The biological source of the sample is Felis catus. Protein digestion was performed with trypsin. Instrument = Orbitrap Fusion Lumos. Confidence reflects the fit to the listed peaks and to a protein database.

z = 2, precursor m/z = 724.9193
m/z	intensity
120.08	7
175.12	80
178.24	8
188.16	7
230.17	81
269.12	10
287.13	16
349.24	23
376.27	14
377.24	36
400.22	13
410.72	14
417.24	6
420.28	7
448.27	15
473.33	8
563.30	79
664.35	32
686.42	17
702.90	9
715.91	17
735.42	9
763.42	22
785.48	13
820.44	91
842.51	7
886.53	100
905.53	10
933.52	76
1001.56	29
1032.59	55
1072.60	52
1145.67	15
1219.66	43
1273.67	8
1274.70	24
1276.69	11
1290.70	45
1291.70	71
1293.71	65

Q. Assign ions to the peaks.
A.
175.12 y1
417.24 y3
686.42 y6
785.48 y7
886.53 y8
1001.56 y9
1072.60 y10
377.24 b1
448.27 b2
563.30 b3
664.35 b4
763.42 b5
820.44 b6
933.52 b7
1032.59 b8
1145.67 b9
287.13 y2-NH3
400.22 y3-NH3
349.24 a1
420.28 a2
735.42 a5
905.53 a7
715.91 precursor-H2O^2
120.08 immonium F
230.17 cleaved tag

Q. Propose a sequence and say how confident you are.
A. (tmt)-FADTVGLVIER
Conf.: 99%
Alternatives: nothing close

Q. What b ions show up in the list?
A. b1, b2, b3, b4, b5, b6, b7, b8 and b9.